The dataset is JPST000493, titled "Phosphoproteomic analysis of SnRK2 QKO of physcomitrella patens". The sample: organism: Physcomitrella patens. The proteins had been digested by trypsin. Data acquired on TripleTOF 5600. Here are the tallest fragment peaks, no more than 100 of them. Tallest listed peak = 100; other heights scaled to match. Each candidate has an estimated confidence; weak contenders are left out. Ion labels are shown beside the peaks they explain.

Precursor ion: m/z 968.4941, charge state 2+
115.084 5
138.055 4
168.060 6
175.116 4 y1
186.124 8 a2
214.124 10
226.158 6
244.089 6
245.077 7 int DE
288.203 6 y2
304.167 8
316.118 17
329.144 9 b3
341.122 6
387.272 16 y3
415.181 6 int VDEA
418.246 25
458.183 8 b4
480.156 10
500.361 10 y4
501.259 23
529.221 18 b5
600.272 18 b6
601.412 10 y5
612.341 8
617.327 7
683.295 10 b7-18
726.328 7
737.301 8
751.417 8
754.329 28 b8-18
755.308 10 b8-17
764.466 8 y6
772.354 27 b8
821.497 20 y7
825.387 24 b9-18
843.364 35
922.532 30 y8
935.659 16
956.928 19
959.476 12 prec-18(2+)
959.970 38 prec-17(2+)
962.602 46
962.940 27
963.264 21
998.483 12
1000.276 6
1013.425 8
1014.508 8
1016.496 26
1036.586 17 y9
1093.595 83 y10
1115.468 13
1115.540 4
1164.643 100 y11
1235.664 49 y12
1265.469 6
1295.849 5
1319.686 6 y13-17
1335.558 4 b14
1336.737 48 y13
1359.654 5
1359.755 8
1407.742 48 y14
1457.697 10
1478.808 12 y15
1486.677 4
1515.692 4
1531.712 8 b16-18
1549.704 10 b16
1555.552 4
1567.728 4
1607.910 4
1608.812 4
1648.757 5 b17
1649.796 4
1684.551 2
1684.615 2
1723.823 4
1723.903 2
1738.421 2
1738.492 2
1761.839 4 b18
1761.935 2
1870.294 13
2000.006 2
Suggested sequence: NVDEAATAAGNTGYTIVLR, probability 99%
Modified residues: none
Calculated monoisotopic mass: 1934.9698 Da
Matched intensity: 59%
Observed mass: 1934.974 Da